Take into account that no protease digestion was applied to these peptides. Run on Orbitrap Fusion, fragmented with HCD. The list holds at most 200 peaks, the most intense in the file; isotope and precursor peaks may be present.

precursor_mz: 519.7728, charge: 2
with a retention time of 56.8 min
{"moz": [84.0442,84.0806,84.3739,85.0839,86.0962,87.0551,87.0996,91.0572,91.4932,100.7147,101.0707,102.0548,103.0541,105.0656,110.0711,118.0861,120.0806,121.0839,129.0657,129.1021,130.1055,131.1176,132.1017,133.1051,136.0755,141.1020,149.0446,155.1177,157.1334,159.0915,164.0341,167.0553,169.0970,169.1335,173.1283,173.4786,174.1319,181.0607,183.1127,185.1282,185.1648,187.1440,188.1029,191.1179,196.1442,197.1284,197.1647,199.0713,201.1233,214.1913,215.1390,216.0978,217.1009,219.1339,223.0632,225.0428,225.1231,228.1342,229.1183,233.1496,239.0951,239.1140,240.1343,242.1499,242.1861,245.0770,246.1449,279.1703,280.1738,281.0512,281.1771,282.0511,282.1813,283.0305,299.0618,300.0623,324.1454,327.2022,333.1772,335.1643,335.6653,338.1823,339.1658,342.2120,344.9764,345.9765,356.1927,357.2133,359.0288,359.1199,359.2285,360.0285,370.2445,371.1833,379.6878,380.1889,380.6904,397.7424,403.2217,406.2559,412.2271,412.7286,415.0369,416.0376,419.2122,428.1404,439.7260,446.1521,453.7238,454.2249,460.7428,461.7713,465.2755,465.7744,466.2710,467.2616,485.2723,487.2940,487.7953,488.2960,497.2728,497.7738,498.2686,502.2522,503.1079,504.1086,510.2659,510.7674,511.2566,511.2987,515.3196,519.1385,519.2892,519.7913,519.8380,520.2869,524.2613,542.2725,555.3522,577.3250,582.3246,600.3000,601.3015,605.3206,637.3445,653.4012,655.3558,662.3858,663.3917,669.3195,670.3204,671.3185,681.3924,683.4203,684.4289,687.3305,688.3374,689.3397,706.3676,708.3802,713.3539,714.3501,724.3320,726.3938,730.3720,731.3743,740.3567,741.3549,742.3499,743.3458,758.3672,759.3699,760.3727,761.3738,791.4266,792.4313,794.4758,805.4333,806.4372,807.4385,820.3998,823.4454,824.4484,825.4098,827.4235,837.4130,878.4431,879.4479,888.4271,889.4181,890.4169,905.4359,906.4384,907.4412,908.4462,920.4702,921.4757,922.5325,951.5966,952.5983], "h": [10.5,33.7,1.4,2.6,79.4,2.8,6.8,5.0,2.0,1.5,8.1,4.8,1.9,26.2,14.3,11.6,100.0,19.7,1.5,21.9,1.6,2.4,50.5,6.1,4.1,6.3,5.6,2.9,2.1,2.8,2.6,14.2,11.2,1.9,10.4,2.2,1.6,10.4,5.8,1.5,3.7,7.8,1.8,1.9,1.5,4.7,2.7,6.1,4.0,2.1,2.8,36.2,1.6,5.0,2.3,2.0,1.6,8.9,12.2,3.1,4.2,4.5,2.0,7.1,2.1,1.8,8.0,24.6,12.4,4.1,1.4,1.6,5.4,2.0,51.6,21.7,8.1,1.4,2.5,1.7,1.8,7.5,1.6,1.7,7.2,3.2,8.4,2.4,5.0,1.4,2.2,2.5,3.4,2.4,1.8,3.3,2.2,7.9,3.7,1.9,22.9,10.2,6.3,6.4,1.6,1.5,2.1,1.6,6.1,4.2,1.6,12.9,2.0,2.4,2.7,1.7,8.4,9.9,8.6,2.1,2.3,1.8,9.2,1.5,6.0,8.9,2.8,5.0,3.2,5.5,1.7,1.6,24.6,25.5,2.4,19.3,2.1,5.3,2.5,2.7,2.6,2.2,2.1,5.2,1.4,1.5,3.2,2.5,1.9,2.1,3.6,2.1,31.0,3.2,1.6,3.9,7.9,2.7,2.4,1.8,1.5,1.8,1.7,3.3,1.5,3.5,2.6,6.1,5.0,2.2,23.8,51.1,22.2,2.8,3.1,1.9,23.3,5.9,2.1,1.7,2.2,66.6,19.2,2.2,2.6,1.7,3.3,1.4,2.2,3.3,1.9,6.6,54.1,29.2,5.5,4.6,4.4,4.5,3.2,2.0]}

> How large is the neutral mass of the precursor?
Evaluating 2 × (m/z − 1.00728) gives 1037.531 Da.

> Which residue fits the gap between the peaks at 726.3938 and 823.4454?
The gap comes to 97.0516. The residue that fits is proline (P), residue mass 97.0528.

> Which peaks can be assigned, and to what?
immonium Q-NH3 (84.0442); immonium L/I (86.0962); immonium L/I isotope (87.0996); immonium Q (101.0707); immonium H (110.0711); y1 (118.0861); immonium W (159.0915); a2 (188.1029); b2-NH3 (199.0713); y2-H2O (201.1233); b2 (216.0978); b2 isotope (217.1009); y2 (219.1339); int PAL (282.1813); y3-H2O (338.1823); y3 (356.1927); y7-H2O²⁺ (403.2217); y7²⁺ (412.2271); y7²⁺ isotope (412.7286); b5 (497.2728); p-H2O²⁺ (510.7674); p-NH3²⁺ (511.2566); y4-H2O (524.2613); y4 (542.2725); int PALWH (605.3206); y5-H2O (637.3445); y5 (655.3558); int PALWHT (706.3676); y6-H2O (708.3802); y6 (726.3938); y7-H2O (805.4333); y7-H2O isotope (806.4372); y7-H2O 2nd isotope (807.4385); y7 (823.4454); y7 isotope (824.4484)

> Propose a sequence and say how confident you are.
{"SQPALWHTV": "near certain, 99%"}
Probable co-eluting peptide: KLDENSAFL, 2+, precursor 518.77. Ions: y1 (132.1017); b2 (242.1861); y2 (279.1703); b3 (357.2133); b5 (600.3000); b6 (687.3305); b7 (758.3672); b8 (905.4359)